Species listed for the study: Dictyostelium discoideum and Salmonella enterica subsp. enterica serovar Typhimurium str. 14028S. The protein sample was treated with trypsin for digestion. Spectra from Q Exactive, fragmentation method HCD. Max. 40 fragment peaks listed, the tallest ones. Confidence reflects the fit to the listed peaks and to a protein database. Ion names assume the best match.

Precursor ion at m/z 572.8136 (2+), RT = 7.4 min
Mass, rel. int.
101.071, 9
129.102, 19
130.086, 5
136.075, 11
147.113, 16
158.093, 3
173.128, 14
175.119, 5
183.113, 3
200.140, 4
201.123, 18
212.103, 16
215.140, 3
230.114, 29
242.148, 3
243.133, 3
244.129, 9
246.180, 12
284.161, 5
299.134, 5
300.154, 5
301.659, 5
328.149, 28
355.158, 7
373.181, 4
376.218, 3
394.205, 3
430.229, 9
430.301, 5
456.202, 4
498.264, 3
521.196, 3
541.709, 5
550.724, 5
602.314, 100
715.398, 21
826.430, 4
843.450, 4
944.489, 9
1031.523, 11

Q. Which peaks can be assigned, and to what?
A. 147.11 y1 +K, 376.22 y3 +QT, 602.31 y5 +PE, 301.66 y5++, 715.40 y6 +I, 843.45 y7 +Q, 1031.52 y9 +ST, 201.12 b2 +IS, 430.23 b4 +TQ, 129.10 y1-H2O, 130.09 y1-NH3, 826.43 y7-NH3, 183.11 b2-H2O, 284.16 b3-H2O, 173.13 a2, 212.10 TQ-H2O internal, 230.11 TQ internal, 242.15 QI internal, 355.16 PEQ internal, 101.07 imm. Q

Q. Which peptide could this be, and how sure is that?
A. {"ISTQIPEQTK": "confident, 99%"}